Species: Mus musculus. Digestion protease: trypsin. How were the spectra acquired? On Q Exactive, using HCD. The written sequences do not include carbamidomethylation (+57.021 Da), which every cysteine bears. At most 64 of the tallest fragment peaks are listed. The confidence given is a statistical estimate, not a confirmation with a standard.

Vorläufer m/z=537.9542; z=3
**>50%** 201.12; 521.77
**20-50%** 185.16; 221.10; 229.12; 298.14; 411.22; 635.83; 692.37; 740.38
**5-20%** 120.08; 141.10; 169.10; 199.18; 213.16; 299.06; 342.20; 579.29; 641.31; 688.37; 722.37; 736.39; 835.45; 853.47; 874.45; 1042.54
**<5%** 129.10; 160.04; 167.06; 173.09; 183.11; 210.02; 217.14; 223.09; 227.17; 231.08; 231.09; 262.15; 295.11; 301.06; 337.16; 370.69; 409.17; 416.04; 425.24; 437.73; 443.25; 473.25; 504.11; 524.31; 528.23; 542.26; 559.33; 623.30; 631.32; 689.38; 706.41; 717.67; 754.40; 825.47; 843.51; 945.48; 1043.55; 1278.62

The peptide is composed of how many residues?
13 residues in total.

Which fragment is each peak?
559.33 [y4]; 688.37 [y5]; 874.45 [y6]; 437.73 [y6(2+)]; 945.48 [y7]; 473.25 [y7(2+)]; 1042.54 [y8]; 521.77 [y8(2+)]; 579.29 [y9(2+)]; 635.83 [y10(2+)]; 692.37 [y11(2+)]; 229.12 [b2]; 342.20 [b3]; 201.12 [a2]; 141.10 [int(PA-CO)]; 169.10 [int(PA)]; 199.18 [int(LL-CO)]; 227.17 [int(LL)]

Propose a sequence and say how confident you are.
DLLLDPAWEKQQR [confident, 99%]

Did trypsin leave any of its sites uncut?
1; cleavage was missed after K10.

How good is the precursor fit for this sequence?
Computed m/z 537.9545, giving -0.5 ppm error.

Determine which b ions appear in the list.
b2 and b3.